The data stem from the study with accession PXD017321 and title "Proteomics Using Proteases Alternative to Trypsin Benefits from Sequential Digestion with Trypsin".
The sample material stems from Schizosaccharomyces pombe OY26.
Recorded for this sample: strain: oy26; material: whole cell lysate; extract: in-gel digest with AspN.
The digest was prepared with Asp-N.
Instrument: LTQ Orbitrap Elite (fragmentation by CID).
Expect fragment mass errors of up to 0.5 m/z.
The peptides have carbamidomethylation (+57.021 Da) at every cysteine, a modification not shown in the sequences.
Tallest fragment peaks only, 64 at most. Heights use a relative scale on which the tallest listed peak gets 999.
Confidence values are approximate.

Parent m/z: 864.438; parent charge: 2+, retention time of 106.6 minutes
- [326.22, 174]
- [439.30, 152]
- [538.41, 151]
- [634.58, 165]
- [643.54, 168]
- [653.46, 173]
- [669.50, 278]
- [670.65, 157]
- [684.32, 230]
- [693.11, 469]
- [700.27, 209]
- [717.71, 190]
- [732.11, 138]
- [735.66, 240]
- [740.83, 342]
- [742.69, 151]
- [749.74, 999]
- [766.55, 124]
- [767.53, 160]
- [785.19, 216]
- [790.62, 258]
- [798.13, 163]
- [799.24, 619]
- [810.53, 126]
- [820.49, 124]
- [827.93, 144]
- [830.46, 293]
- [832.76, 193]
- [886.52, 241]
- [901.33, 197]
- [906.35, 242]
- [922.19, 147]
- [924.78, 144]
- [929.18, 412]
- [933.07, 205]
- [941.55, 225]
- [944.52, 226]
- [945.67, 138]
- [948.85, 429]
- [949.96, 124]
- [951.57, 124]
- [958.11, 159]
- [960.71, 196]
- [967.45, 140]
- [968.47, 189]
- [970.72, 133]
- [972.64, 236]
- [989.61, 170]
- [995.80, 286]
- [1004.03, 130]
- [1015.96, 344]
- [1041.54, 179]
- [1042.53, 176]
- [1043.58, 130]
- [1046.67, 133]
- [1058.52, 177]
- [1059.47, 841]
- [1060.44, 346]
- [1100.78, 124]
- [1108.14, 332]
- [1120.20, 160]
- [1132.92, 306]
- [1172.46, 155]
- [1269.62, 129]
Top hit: [Acetyl]-M[Oxidation]DKHFINDPEVLVL, firm, 99%
Modified residues: acetylation on the N-terminus and oxidation on M1
Elemental formula: C78H122N18O24S
Calculated mass: 1726.8600 Da
Species: Schizosaccharomyces pombe
Labelled peaks:
b12++: 749.74
b8+: 1059.47
b13++: 799.24
b11++: 693.11
b8+ iso1: 1060.44
b6+: 830.46
y6+: 669.50
b7+: 944.52
b5-NH3+: 700.27
b8-H2O+: 1041.54
y3-H2O+: 326.22
y6+ iso1: 670.65
b7+ iso1: 945.67